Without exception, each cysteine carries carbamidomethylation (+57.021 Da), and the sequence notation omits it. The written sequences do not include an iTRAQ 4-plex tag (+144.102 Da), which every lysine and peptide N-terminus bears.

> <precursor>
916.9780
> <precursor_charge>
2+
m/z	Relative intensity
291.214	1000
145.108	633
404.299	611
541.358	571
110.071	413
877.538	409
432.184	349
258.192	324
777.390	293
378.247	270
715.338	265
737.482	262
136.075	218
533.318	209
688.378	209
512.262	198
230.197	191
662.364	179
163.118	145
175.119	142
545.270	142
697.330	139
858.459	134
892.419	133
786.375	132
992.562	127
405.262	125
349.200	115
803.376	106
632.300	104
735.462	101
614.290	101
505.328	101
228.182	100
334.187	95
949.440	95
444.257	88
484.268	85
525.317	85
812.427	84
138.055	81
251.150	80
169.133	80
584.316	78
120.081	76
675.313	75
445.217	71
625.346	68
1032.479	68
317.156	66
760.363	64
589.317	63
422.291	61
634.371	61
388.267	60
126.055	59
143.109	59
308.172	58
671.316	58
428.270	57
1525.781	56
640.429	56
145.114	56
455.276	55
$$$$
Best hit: LFQEDN[Deamidated]GM[Oxidation]PVHLK
Match probability: 98%
Modified residues: deamidation on N6 and oxidation on M8; Elemental formula: C76[13C]6H129N19[15N]2O24S; Matched intensity: 60%; Bonds covered: 12 of 12; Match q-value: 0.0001; From protein: Cytochrome c oxidase subunit 7A2, mitochondrial (Cox7a2, P48771); Protein positions: 34-46
Fragment assignments: Imm-H = 110.07, Imm-F = 120.08, cleaved tag = 145.11, a1 = 230.20, int. HL = 251.15, b1 = 258.19, y1 = 291.21, int. PVH = 334.19, y2 = 404.30, b2 = 405.26, a3 = 505.33, b3 = 533.32, y3 = 541.36, a4 = 634.37, y4 = 640.43, b4 = 662.36, b11²⁺ = 715.34, y5 = 737.48, b5-NH3 = 760.36, b5 = 777.39, y7-CH4SO = 877.54, b6 = 892.42, b7 = 949.44, y8-CH4SO = 992.56, b8-CH4SO = 1032.48

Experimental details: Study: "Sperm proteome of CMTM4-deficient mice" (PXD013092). The sample was prepared from Mus musculus. Sample conditions: material: sperm; itraq mix: Cmtm4 knockout and wild type. Protease for the digest: trypsin. Data acquired on Q Exactive.